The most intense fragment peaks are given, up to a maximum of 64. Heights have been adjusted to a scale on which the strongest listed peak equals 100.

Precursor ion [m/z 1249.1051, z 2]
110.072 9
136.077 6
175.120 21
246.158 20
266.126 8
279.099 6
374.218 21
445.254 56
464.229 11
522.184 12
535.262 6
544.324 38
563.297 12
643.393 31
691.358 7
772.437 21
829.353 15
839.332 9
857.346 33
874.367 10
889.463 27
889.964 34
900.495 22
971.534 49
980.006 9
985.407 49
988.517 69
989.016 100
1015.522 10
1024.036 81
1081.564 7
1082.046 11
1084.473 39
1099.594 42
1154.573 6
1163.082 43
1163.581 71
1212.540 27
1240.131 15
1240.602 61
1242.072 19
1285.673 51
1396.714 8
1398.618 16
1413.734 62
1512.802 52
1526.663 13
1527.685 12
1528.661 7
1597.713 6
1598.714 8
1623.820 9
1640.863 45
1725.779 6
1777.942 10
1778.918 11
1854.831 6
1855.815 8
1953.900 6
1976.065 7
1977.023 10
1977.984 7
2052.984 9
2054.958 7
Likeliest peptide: GDYDAPTHQVQWQAQEVVAQAR 0.99
Modified residues: none | Molecular formula: C108H161N33O36 | Monoisotopic mass: 2496.1782 Da | Matched intensity: 89% | Backbone bonds with an ion: 18 of 21 | Protein match: Sialidase-2 (NEU2, Q9Y3R4) | Protein's organism: Homo sapiens | Observed mass: 2496.196 Da | Residues whose order the peaks leave open: G1-D2, Y3-D4, P6-T7
What each peak is: 175.120 -> y1, 246.158 -> y2, 374.218 -> y3, 445.254 -> y4, 544.324 -> y5, 643.393 -> y6, 772.437 -> y7, 900.495 -> y8, 971.534 -> y9, 1099.594 -> y10, 1285.673 -> y11, 1413.734 -> y12, 1512.802 -> y13, 1640.863 -> y14, 889.463 -> y15++, 988.517 -> y17++, 1024.036 -> y18++, 1163.082 -> y20++, 522.184 -> b5, 857.346 -> b8, 985.407 -> b9, 1084.473 -> b10, 1212.540 -> b11, 1398.618 -> b12, 1526.663 -> b13, 1597.713 -> b14, 1725.779 -> b15, 1854.831 -> b16, 1953.900 -> b17, 1396.714 -> y12-NH3, 980.006 -> y17-NH3++, 1015.522 -> y18-NH3++, 1154.573 -> y20-NH3++, 839.332 -> b8-H2O, 829.353 -> a8, 1240.602 -> p-NH3++, 266.126 -> internal-HQ, 279.099 -> internal-DY, 464.229 -> internal-PTHQ, 563.297 -> internal-PTHQV, 691.358 -> internal-PTHQVQ, 110.072 -> Imm-H, 136.077 -> Imm-Y, 889.964 -> y15++ 13C, 989.016 -> y17++ 13C, 1163.581 -> y20++ 13C, 1598.714 -> b14 13C

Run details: The specimen is from Homo sapiens. The enzyme used for digestion was trypsin. How were the ions fragmented? By HCD.